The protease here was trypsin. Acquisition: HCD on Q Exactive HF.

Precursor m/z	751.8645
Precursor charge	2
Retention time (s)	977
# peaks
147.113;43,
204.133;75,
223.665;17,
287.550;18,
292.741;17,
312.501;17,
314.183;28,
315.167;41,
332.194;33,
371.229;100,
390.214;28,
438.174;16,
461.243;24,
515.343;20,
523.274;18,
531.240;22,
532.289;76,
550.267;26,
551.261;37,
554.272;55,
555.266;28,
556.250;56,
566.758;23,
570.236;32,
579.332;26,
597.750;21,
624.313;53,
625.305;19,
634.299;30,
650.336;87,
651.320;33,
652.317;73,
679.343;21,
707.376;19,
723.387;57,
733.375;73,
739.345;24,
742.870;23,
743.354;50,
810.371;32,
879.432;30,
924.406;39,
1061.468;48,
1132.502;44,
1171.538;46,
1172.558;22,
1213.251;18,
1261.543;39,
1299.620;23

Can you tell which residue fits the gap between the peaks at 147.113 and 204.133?
Gap: 57.020 | Match: glycine (G) | Residue mass: 57.021

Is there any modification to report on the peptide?
None to report.

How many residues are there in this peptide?
It has 13 residues.

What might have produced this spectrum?
KIEAHNADYEQGK
Confidence: 99%
Runners-up: n/a

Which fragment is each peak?
147.113 -> y1; 204.133 -> y2; 314.183 -> y3-H2O; 315.167 -> y3-NH3; 332.194 -> y3; 371.229 -> b3; 438.174 -> internal HNAD; 461.243 -> y4; 531.240 -> y9^2; 566.758 -> y10^2; 579.332 -> b5; 742.870 -> parent-H2O^2; 743.354 -> parent-NH3^2; 810.371 -> y7; 879.432 -> b8; 924.406 -> y8; 1061.468 -> y9; 1132.502 -> y10; 1171.538 -> b10; 1261.543 -> y11; 1299.620 -> b11

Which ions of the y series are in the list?
y1, y2, y3, y4, y7, y8, y9, y10 and y11.

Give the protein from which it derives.
Protein CTLA-2-alpha (Ctla2a, P12399), residues 69 to 81.